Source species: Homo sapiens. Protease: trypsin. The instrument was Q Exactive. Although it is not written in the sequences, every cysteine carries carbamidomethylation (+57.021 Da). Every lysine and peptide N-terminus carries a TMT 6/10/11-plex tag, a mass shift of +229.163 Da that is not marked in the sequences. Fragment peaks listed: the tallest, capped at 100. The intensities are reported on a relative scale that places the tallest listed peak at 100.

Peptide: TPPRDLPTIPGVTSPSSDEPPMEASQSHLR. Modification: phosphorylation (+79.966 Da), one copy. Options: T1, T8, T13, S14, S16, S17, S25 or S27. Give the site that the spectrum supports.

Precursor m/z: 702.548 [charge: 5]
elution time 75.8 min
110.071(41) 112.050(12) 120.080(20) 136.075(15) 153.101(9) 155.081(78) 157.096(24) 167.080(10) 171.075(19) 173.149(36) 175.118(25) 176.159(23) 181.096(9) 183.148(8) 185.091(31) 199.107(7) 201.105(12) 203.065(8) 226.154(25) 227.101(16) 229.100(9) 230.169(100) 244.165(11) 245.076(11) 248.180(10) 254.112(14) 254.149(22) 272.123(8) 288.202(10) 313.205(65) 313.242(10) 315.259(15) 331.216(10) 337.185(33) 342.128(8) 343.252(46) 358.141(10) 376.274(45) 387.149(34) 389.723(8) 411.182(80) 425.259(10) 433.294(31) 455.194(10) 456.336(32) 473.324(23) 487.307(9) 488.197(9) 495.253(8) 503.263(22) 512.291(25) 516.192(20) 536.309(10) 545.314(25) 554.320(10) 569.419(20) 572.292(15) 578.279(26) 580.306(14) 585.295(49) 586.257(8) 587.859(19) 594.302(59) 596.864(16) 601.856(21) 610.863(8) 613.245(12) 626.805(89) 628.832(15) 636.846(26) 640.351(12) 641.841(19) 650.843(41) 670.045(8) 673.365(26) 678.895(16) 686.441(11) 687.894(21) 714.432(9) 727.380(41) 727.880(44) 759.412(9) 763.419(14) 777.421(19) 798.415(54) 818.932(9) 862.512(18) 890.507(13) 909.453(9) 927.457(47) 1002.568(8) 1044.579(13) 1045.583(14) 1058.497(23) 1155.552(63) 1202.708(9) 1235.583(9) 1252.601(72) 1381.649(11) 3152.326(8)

site: T1 | peptide: T(+79.97)PPRDLPTIPGVTSPSSDEPPMEASQSHLR. What is seen for b1 at 411.182 and b6^2 at 495.253 fits T1 and does not fit T8. The assignment to T1 agrees with b1 at 411.182, b8^2 at 594.302 and b11^2 at 727.880, while the assignment to T13 does not. The assignment to T1 agrees with b1 at 411.182, b8^2 at 594.302 and b11^2 at 727.880, while the assignment to S14 does not.

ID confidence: 99%
What each peak is:
| m/z | ion |
|---|---|
| 110.07 | imm(H) |
| 155.08 | int(PG) |
| 157.10 | int(GV) |
| 167.08 | int(SP-H2O) |
| 175.12 | y1 |
| 181.10 | int(PT-H2O) |
| 185.09 | int(SP) |
| 199.11 | int(PT) |
| 201.11 | int(PM-CO) |
| 203.07 | int(SD) |
| 227.10 | int(EP) |
| 229.10 | int(PM) |
| 230.17 | tag ion |
| 245.08 | int(DE) |
| 254.11 | int(SPS-H2O) |
| 254.15 | int(PGV) |
| 272.12 | int(SPS) |
| 288.20 | y2 |
| 342.13 | int(DEP) |
| 358.14 | int(PME) |
| 387.15 | int(PSSD) |
| 389.72 | b5-H3PO4^2 |
| 411.18 | b1 |
| 425.26 | y3 |
| 455.19 | int(EPPM) |
| 495.25 | b6^2 |
| 512.29 | y4 |
| 516.19 | int(PSSDE) |
| 545.31 | b8-H3PO4^2 |
| 578.28 | y10^2 |
| 585.30 | b8-H2O^2 |
| 594.30 | b8^2 |
| 601.86 | b9-H3PO4^2 |
| 613.25 | int(PSSDEP) |
| 626.81 | y11^2 |
| 640.35 | y5 |
| 641.84 | b9-H2O^2 |
| 650.84 | b9^2 |
| 678.90 | b11-H3PO4^2 |
| 727.38 | y6 |
| 727.88 | b11^2 |
| 777.42 | b12^2 |
| 798.42 | y7 |
| 818.93 | b13-H2O^2 |
| 909.45 | y8-H2O |
| 927.46 | y8 |
| 1058.50 | y9 |
| 1155.55 | y10 |
| 1202.71 | b9-H3PO4 |
| 1235.58 | y11-NH3 |
| 1252.60 | y11 |
| 1381.65 | y12 |